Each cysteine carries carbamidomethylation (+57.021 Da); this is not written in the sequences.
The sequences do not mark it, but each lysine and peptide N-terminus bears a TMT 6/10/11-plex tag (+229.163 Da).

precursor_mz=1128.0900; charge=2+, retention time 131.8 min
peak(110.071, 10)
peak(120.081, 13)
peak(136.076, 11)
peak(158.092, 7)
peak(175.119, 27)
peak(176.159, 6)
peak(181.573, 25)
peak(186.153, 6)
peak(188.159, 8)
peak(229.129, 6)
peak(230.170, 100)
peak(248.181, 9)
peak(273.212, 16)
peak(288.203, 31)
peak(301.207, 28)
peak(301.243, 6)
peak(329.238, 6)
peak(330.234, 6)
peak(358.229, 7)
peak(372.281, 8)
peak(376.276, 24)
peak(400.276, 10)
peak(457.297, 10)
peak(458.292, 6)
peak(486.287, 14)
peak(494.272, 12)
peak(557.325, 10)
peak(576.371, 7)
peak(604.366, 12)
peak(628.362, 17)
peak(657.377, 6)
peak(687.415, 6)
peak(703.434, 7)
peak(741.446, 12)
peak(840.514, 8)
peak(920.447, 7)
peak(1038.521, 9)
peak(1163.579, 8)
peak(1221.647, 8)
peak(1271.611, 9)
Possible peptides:
  AVGFVSEDEYLEIQGITR (0.99)
Modifications: only the fixed ones
Molecular formula: C98[13C]4H160N23[15N]O33
Monoisotopic mass: 2254.1684 Da
Precursor error: -1.3 ppm
Share of listed intensity explained: 52%
Cleavages seen: 9 of 17
Measured neutral mass: 2254.165 Da
Order not fixed by the main ion series: S6-D8, Y10-E12, I13-T17
Assigned peaks: 120.081 imm. F, 136.076 imm. Y, 158.092 y1-NH3, 175.119 y1, 230.170 intact tag, 273.212 a1, 301.207 b1, 372.281 a2, 400.276 b2, 457.297 b3, 576.371 a4, 604.366 b4, 687.415 y6, 703.434 b5, 1163.579 b9, 1221.647 y10

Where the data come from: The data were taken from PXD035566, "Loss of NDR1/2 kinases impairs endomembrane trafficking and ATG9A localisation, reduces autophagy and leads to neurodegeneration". Origin (species): Mus musculus. The sample: strain: C57BL/6J background; material: hippocampus; time: postnatal day 20; extract: total proteome (phospho-enrichment flow-through), high-pH reversed-phase fraction; tmt mix: 5 control and 5 Ndr1/2 double knockout hippocampi; fraction: high-pH fraction 4. Proteolysis was carried out with trypsin. Instrument used: Orbitrap Eclipse. Fragmentation used: HCD.